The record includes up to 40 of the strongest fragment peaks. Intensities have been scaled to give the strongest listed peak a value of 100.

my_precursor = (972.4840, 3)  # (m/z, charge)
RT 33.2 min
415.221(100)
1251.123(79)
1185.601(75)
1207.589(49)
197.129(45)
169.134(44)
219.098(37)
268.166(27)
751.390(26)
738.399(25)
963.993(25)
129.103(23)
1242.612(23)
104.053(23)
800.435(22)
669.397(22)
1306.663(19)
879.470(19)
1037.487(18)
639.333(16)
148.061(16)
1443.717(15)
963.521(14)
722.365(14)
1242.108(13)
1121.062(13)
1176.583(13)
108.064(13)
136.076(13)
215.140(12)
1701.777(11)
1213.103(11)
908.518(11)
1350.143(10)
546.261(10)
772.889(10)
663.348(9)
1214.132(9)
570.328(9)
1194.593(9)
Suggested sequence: EIAAGKVMPEDLALYRPAEGEEMPVAE 0.90
Molecular formula: C127H203N31O43S2 | Calculated monoisotopic mass: 2914.4092 Da | Mass error: +7.2 ppm | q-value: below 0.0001 | Protein match: DNA-directed RNA polymerase subunit omega (rpoZ, Q725M7) | Protein's organism: Nitratidesulfovibrio vulgaris | Precursor neutral mass: 2914.430 Da
Explained peaks: 415.221 [y4] | 1251.123 [b23++] | 1185.601 [b22++] | 197.129 [internal PV] | 169.134 [internal PV-CO] | 219.098 [y2] | 268.166 [internal PVA] | 1242.612 [b23-H2O++ M+1] | 104.053 [Imm-M] | 800.435 [b8] | 669.397 [b7] | 879.470 [b16++] | 639.333 [internal PEDLAL] | 148.061 [y1] | 963.521 [b18++] | 1242.108 [b23-H2O++] | 1121.062 [b21++] | 1176.583 [b22-H2O++] | 136.076 [Imm-Y] | 215.140 [a2] | 546.261 [y5] | 663.348 [b13++] | 570.328 [b6]

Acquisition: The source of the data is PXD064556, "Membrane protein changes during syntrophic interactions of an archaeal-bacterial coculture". Species listed for the study: Nitratidesulfovibrio vulgaris str. Hildenborough and Methanococcus maripaludis S2. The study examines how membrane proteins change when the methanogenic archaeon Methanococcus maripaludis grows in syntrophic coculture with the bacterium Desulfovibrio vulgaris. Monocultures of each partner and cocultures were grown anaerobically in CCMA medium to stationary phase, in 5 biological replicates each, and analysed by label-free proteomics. Recorded for this sample: material: whole cells; medium: CCMA medium, anaerobic, 37 °C; time: stationary phase. The proteins had been digested by trypsin. The measurements used Orbitrap Exploris 480 as the mass spectrometer and HCD for fragmentation.